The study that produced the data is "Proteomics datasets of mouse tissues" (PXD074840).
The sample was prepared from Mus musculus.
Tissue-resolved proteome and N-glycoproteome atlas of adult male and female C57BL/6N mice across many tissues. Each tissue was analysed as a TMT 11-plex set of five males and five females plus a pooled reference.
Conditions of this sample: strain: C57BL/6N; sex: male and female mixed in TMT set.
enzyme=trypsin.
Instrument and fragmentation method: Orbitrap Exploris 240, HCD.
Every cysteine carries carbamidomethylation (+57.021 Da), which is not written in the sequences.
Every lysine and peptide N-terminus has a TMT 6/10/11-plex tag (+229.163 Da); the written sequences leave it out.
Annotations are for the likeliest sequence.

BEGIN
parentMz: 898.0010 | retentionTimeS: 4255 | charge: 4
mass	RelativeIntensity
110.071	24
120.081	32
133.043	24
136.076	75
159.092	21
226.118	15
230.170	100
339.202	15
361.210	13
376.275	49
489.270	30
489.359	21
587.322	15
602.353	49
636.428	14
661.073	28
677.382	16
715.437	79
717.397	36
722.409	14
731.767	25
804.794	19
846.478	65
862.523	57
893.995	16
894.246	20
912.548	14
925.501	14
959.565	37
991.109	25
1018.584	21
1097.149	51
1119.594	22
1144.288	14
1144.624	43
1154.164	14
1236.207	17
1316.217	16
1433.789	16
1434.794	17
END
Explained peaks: 376.275 y1, 489.359 y2, 636.428 y3, 862.523 y5, 991.109 y10++, 661.073 y10+++, 1097.149 y12++, 731.767 y12+++, 1154.164 y13++, 361.210 b1, 489.270 b2, 602.353 b3, 715.437 b4, 846.478 b5, 959.565 b6, 1119.594 b7, 120.081 immonium F, 133.043 immonium C(cam), 136.076 immonium Y, 230.170 whole tag
Candidate sequences:
* MQLIMLCYNPDFEKQKPEFLK (99%)
PTMs: only the fixed ones | Theoretical neutral mass: 3587.9730 Da | Intensity explained: 68% | Bonds covered: 14 of 20 | From protein: Glutathione S-transferase Mu 1 (Gstm1, P10649) | Location: 109-129 | Protein's organism: Mus musculus | Order taken from the database: P10-D11, F12-K16, P17-E18